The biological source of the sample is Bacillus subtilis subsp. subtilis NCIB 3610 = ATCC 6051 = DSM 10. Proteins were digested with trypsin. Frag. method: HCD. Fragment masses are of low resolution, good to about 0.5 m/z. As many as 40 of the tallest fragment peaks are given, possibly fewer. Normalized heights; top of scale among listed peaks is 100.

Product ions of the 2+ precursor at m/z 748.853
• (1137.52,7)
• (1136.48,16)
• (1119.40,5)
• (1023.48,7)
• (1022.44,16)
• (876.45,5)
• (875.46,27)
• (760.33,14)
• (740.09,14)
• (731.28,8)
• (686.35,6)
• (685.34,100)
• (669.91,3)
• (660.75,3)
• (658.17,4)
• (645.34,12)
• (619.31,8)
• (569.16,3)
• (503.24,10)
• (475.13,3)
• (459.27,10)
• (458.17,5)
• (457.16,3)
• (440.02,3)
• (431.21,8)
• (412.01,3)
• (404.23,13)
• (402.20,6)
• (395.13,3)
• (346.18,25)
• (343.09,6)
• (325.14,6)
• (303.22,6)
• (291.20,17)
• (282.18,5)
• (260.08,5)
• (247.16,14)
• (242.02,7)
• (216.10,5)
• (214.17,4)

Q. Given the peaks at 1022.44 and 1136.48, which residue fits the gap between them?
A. Subtraction gives 114.04, which matches the residue mass of asparagine (N) (114.04).

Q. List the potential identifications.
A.
- TGTTNFDDNEVKR: 99%

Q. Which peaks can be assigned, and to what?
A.
- y(2), 303.22
- y(3), 402.20
- y(5), 645.34
- y(6), 760.33
- y(7), 875.46
- y(8), 1022.44
- y(9), 1136.48
- y(10)++, 619.31
- y(11)++, 669.91
- b(3), 260.08
- b(5), 475.13
- y(9)-NH3, 1119.40
- y(11)-H2O++, 660.75
- b(3)-H2O, 242.02
- b(4)-H2O, 343.09
- b(5)-H2O, 457.16
- b(5)-NH3, 458.17
- prec-H2O++, 740.09
- y(7) M+1, 876.45
- y(8) M+1, 1023.48
- y(9) M+1, 1137.52

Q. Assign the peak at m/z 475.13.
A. The ion observed at m/z 475.13 is b(5). It represents the first 5 residues (TGTTN), charge 1+.

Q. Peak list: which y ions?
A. y2, y3, y5, y6, y7, y8, y9, y10 and y11.

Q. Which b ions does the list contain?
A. b3 and b5.